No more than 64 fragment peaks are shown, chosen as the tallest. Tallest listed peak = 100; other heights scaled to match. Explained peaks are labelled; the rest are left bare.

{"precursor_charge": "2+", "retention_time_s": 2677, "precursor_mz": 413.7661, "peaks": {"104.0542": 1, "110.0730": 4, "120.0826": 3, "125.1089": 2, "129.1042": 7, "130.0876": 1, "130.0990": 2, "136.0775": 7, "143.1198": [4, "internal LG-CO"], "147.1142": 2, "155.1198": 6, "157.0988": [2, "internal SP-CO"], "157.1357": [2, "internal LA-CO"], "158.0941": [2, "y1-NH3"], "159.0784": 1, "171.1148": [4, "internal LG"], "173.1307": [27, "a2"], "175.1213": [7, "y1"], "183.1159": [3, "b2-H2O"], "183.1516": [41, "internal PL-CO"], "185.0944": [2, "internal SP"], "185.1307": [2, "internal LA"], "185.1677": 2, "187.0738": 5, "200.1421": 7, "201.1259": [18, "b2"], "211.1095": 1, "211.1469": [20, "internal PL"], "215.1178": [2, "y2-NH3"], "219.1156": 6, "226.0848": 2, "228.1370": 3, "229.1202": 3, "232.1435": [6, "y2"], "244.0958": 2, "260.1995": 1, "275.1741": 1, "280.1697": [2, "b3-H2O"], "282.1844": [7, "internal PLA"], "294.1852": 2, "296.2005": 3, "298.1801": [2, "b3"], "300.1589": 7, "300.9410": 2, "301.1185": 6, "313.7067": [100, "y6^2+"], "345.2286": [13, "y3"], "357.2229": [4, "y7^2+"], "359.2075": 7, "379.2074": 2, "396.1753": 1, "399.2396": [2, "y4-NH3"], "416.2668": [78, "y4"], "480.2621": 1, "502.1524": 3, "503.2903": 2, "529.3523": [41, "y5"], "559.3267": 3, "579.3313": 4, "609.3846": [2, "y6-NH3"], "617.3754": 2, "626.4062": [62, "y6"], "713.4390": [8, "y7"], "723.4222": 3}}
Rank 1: LSPLALGR (99%)
Chemical formula: C37H67N11O10; Calculated mass: 825.5072 Da; Intensity explained: 79%; Bonds covered: 7 of 7; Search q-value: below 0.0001; Measured neutral mass: 825.518 Da

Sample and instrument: Proteins were subjected to digestion with trypsin. Fragment spectra were generated by HCD and measured on Q Exactive HF-X.